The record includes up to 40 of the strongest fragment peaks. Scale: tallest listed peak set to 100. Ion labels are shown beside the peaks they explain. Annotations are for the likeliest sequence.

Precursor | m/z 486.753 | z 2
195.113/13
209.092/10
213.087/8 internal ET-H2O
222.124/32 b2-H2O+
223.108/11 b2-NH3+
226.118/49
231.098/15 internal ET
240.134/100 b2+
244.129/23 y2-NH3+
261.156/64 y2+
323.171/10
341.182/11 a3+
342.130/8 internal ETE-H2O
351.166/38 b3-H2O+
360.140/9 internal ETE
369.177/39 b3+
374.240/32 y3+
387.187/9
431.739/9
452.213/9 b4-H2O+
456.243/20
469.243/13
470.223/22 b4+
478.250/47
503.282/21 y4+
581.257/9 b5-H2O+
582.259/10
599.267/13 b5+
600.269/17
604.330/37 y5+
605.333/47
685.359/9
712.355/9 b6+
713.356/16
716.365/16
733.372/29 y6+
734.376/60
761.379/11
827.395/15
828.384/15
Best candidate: [-17.0265]-QKETELNK (very high, 99%)
Formula: C41H69N11O16
Calculated mass: 971.4924 Da
Matched intensity: 58%
Protein's organism: Homo sapiens
Measured neutral mass: 971.491 Da
Order not fixed by the main ion series: Q1-K2, N7-K8

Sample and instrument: The sample was taken from Homo sapiens. Conditions of this sample: material: purified recombinant MRN complex with ATM and DNA; strain: Expi293F (expression host); treatment: BS3 crosslinking with 80 bp dsDNA, ATP and ATM; extract: in-gel trypsin digest. The protease here was trypsin. Measurements were performed with Orbitrap Exploris 480 as the instrument. Fragment m/z values are singly charged equivalents where a charge could be assigned, and as recorded otherwise.